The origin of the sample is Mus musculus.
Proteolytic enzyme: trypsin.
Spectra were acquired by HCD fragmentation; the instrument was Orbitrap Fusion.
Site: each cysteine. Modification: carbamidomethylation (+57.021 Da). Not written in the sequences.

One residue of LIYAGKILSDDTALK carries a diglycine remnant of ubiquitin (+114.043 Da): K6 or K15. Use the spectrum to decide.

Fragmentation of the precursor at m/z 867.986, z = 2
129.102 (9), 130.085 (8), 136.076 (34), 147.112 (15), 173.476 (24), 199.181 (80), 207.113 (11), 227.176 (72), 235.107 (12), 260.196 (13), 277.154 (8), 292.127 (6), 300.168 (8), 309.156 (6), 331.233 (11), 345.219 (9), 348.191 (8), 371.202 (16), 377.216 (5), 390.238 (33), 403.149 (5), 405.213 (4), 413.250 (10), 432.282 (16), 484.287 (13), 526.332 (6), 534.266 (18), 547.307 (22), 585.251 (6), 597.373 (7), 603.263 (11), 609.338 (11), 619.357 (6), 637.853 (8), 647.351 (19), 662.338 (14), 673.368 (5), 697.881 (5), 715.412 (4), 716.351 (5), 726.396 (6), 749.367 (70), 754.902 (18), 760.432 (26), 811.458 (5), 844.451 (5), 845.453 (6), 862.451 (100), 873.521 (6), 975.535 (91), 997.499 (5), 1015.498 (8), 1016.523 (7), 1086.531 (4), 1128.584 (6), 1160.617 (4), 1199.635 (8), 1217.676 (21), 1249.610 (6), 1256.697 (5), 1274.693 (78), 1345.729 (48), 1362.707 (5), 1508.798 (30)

The site turns out to be K6: LIYAGK[GG]ILSDDTALK. ion(s): y(7) at 749.367, y(8) at 862.451 and y(9) at 975.535 | fits: K6 | does not fit: K15.

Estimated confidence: 99%
Fragment ions: 862.451 y(8) | 975.535 y(9) | 199.181 a(2) | 1274.693 y(11) | 227.176 b(2) | 749.367 y(7) | 1345.729 y(12) | 136.076 imm Y | 390.238 b(3) | 1508.798 y(13) | 760.432 b(6) | 547.307 y(5) | 1217.676 y(10) | 534.266 int YAGK[GG] | 754.902 y(13)++ | 371.202 int AGK[GG] | 432.282 y(4) | 147.112 y(1) | 662.338 y(6) | 260.196 y(2) | 484.287 int AGK[GG]I | 235.107 int YA | 207.113 int YA-CO | 331.233 y(3) | 609.338 y(10)++ | 413.250 int GK[GG]I | 129.102 y(1)-H2O | 130.085 y(1)-NH3 | 637.853 y(11)++ | 300.168 int GK[GG] | 277.154 int IY | 348.191 int IYA | 873.521 b(7) | 292.127 int YAG | 526.332 int GK[GG]IL | 1256.697 y(11)-H2O | 673.368 y(12)++ | 844.451 y(8)-H2O | 405.213 int IYAG